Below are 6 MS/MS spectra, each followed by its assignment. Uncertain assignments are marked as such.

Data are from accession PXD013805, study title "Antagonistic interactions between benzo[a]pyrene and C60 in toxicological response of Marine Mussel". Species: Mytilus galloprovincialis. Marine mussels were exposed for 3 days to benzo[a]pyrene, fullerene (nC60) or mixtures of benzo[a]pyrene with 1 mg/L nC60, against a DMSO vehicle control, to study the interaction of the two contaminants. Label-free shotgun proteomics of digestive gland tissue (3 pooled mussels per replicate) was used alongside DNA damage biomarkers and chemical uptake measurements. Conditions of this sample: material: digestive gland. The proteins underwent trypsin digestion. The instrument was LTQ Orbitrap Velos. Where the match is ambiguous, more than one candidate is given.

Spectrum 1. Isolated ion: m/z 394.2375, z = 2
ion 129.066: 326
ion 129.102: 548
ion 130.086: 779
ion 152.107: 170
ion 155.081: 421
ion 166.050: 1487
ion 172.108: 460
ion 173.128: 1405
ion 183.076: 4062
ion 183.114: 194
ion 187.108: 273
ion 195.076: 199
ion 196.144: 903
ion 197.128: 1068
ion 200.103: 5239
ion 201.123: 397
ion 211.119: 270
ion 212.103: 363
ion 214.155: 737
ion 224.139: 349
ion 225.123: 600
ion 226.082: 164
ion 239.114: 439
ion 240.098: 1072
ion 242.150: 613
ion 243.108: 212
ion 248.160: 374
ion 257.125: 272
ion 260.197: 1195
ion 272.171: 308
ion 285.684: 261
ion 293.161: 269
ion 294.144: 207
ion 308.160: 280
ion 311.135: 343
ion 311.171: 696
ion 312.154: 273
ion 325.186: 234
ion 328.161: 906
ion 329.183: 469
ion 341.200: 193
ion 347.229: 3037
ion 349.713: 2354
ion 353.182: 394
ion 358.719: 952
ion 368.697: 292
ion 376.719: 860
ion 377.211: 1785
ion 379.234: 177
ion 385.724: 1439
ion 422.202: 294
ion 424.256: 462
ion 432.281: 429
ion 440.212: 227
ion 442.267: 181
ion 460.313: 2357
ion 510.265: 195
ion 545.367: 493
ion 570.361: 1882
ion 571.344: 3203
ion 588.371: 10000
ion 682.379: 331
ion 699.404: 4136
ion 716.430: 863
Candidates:
  AQQLSIK: 85%
Formula: C34H62N10O11; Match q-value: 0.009; Protein match: 60S ribosomal protein L32 (MGAL_10B075356, A0A8B6HBC0); Residues: 114-120; Protein's organism: Mytilus galloprovincialis; Measured neutral mass: 786.460 Da; Stretches of unproven order: I6-K7
Assignments: 260.197 is y_2; 347.229 is y_3; 460.313 is y_4; 588.371 is y_5; 716.430 is y_6; 358.719 is y_6^2; 200.103 is b_2; 328.161 is b_3; 129.102 is y_1-18; 130.086 is y_1-17; 570.361 is y_5-18; 571.344 is y_5-17; 285.684 is y_5-18^2; 699.404 is y_6-17; 349.713 is y_6-18^2; 183.076 is b_2-17; 311.135 is b_3-17; 510.265 is b_5-18; 172.108 is a_2; 385.724 is p-17^2; 173.128 is internal LS-28; 183.114 is internal LS-18; 201.123 is internal LS; 214.155 is internal QL-28; 242.150 is internal QL; 257.125 is internal QQ; 311.171 is internal QLS-18; 329.183 is internal QLS; 442.267 is internal QLSI

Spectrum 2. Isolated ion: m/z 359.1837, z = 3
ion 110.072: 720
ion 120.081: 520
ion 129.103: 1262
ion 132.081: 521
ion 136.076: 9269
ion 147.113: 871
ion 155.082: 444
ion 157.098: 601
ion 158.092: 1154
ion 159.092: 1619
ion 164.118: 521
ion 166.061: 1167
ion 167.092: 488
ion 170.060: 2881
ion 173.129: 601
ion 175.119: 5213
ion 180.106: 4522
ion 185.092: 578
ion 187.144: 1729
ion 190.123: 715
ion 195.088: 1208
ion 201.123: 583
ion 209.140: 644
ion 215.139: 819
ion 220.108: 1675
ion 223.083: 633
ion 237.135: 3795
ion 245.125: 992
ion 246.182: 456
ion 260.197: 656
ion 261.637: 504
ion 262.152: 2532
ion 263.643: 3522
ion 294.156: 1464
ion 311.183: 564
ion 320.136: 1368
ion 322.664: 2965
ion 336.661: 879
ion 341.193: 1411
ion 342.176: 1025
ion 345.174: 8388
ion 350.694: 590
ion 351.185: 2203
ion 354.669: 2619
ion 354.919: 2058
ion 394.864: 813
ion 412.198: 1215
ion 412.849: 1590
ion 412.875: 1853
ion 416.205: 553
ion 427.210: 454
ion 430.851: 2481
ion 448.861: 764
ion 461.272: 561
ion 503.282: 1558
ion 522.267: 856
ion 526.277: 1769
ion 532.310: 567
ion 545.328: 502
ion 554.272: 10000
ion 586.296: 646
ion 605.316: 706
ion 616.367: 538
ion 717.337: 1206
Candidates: unknown
Measured neutral mass: 1074.529 Da

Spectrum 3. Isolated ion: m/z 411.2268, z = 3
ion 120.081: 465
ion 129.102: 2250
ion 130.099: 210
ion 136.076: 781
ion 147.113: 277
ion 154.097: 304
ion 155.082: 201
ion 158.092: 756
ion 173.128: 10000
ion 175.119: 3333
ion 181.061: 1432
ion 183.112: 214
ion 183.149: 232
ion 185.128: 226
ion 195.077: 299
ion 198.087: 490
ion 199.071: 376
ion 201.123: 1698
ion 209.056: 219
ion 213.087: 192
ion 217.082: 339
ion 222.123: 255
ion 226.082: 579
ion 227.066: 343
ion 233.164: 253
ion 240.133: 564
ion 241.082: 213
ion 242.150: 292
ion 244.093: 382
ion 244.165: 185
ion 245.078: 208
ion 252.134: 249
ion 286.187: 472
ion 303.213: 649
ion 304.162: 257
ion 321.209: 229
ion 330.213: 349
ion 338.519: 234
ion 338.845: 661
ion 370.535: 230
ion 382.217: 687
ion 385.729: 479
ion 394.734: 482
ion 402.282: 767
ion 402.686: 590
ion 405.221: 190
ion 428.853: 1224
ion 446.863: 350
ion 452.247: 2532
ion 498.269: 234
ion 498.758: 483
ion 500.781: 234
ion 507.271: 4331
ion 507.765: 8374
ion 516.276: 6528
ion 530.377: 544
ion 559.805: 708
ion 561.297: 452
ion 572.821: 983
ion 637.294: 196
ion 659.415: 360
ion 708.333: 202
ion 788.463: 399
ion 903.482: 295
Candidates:
  LSQDEVSTPKK: 30%
Measured neutral mass: 1230.659 Da
Assignments: 147.113 is y_1; 659.415 is y_6; 330.213 is y_6^2; 788.463 is y_7; 394.734 is y_7^2; 903.482 is y_8; 452.247 is y_8^2; 516.276 is y_9^2; 201.123 is b_2; 129.102 is y_1-18; 321.209 is y_6-18^2; 385.729 is y_7-18^2; 507.271 is y_9-18^2; 507.765 is y_9-17^2; 183.112 is b_2-18; 173.128 is a_2; 405.221 is p-18^3; 217.082 is internal DE-28; 244.093 is internal QD; 245.078 is internal DE

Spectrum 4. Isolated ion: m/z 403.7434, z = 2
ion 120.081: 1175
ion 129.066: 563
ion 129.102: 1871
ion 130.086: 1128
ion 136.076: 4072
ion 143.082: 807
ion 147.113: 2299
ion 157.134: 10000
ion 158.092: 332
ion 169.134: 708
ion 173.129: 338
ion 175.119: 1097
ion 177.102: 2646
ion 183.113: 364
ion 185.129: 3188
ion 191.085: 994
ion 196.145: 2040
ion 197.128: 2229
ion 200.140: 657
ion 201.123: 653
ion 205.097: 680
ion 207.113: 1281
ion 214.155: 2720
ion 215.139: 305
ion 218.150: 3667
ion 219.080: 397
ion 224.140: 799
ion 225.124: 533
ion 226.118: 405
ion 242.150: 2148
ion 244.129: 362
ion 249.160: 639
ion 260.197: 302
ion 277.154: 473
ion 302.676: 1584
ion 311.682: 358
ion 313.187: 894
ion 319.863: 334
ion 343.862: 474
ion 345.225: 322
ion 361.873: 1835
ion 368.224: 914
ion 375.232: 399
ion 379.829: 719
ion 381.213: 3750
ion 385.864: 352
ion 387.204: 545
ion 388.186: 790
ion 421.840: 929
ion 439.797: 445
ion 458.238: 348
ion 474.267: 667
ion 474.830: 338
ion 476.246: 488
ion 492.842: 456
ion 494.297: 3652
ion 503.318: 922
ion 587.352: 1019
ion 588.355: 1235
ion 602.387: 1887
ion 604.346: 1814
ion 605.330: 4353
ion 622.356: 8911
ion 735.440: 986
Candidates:
  IAQLSFK: 30%
Measured neutral mass: 805.472 Da
Assignments: 147.113 is y_1; 381.213 is y_3; 494.297 is y_4; 622.356 is y_5; 311.682 is y_5^2; 185.129 is b_2; 313.187 is b_3; 129.102 is y_1-18; 130.086 is y_1-17; 277.154 is y_2-17; 604.346 is y_5-18; 605.330 is y_5-17; 302.676 is y_5-18^2; 157.134 is a_2; 173.129 is internal LS-28; 183.113 is internal LS-18; 201.123 is internal LS; 214.155 is internal QL-28; 242.150 is internal QL; 120.081 is immonium F

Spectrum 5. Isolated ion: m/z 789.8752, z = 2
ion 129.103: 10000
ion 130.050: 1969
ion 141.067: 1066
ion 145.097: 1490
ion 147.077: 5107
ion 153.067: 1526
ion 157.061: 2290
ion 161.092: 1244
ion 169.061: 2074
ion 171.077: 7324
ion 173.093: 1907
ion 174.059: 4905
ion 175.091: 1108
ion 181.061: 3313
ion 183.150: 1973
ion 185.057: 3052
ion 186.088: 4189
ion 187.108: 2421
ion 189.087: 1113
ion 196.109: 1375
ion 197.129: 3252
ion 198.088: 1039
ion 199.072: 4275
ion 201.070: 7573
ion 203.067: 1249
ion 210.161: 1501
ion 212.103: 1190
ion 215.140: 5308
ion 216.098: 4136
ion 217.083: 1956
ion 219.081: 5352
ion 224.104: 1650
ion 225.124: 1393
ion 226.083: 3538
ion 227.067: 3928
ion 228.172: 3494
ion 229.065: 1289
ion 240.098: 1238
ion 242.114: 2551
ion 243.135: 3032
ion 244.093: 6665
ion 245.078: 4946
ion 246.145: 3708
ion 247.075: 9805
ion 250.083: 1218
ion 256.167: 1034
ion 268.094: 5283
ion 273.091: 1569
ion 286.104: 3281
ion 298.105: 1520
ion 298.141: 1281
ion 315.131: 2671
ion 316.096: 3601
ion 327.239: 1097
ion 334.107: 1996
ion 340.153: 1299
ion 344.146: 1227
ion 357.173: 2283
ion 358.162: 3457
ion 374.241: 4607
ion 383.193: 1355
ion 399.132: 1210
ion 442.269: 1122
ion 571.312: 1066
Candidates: no confident match
Measured neutral mass: 1577.736 Da

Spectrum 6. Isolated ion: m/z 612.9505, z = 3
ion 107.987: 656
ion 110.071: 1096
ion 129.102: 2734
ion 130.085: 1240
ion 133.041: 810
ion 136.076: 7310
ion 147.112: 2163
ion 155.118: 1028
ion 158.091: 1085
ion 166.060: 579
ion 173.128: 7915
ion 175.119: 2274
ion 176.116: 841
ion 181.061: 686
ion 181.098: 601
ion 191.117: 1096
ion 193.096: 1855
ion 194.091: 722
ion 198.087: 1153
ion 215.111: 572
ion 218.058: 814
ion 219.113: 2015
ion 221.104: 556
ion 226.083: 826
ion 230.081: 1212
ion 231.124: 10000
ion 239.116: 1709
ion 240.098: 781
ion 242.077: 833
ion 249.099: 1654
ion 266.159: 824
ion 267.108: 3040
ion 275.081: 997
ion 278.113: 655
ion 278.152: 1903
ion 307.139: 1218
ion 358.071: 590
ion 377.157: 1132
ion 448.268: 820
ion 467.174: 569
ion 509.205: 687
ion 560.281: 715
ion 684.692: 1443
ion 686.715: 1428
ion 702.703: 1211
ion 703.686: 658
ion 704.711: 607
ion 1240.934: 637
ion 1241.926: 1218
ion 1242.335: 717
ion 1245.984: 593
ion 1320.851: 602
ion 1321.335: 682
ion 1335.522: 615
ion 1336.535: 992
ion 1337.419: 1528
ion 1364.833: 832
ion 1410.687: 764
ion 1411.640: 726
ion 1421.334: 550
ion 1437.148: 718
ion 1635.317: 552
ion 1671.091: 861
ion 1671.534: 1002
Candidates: no reliable match
Measured neutral mass: 1835.830 Da